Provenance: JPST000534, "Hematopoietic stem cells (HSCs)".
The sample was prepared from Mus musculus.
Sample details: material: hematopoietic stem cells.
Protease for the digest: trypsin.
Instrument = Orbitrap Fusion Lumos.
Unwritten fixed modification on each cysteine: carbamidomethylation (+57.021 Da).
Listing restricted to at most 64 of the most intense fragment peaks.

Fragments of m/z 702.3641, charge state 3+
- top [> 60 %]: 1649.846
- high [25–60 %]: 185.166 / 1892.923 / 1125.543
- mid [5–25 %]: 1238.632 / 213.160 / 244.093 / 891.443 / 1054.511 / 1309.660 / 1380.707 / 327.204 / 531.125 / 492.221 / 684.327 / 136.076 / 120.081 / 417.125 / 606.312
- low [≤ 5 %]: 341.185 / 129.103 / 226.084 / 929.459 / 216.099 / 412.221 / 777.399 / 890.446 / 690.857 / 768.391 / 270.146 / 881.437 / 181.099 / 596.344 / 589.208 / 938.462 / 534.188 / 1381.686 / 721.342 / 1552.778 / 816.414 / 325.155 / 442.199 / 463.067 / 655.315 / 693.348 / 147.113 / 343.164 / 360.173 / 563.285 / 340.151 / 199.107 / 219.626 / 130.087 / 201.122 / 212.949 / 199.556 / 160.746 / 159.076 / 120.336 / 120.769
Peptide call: VINEPTAAALAYGLDKSEDK (prob. 99%)
Modified residues: none | Precursor error: +0.8 ppm | Share of listed intensity explained: 81% | Backbone bonds with an ion: 13 of 19 | Observed mass: 2104.070 Da | Residues whose order the peaks leave open: V1-I2, T6-A7, G13-L14, K16-D19
Fragment assignments: 147.113 y1, 606.312 y5, 721.342 y6, 891.443 y8, 1054.511 y9, 1125.543 y10, 1238.632 y11, 1309.660 y12, 1380.707 y13, 690.857 y13(2+), 1552.778 y15, 1649.846 y16, 1892.923 y18, 213.160 b2, 327.204 b3, 129.103 y1-H2O, 130.087 y1-NH3, 816.414 y7-H2O, 768.391 y15-NH3(2+), 881.437 y17-NH3(2+), 938.462 y18-NH3(2+), 185.166 a2, 181.099 internal-PT-H2O, 199.107 internal-PT, 216.099 internal-NE-CO, 226.084 internal-NE-H2O, 244.093 internal-NE, 270.146 internal-PTA, 341.185 internal-PTAA, 412.221 internal-PTAAA, 442.199 internal-NEPT, 136.076 immonium Y